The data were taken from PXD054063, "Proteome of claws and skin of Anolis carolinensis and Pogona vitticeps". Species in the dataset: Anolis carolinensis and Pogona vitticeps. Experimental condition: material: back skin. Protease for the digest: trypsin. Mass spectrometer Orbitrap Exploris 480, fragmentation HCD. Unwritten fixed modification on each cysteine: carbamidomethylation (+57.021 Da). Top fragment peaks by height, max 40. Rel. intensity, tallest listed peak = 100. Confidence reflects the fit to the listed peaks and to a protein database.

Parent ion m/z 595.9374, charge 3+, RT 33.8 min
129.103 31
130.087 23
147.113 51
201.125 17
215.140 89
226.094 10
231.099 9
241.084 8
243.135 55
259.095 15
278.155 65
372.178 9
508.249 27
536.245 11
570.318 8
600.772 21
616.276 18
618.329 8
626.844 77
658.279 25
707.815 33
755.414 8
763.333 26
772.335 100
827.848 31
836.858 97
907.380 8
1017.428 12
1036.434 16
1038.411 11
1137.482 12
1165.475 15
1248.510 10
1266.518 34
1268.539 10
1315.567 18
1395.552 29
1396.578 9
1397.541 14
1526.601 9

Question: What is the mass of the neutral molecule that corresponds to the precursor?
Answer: 1784.790 Da, the result of (m/z minus 1.00728) times 3.

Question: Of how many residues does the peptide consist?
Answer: Length: 14 residues.

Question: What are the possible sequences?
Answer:
1) IEEVDEERYDTEMK: 99%

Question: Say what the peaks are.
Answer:
- y12(2+), 772.335
- y13(2+), 836.858
- a2, 215.140
- y2, 278.155
- b2, 243.135
- y1, 147.113
- y11(2+), 707.815
- y1-18, 129.103
- y13-18(2+), 827.848
- y4, 508.249
- y12-18(2+), 763.333
- y10(2+), 658.279
- y1-17, 130.087
- y9(2+), 600.772
- internal EE, 259.095
- y8(2+), 536.245
- internal TE, 231.099
- b3, 372.178
- internal EE-18, 241.084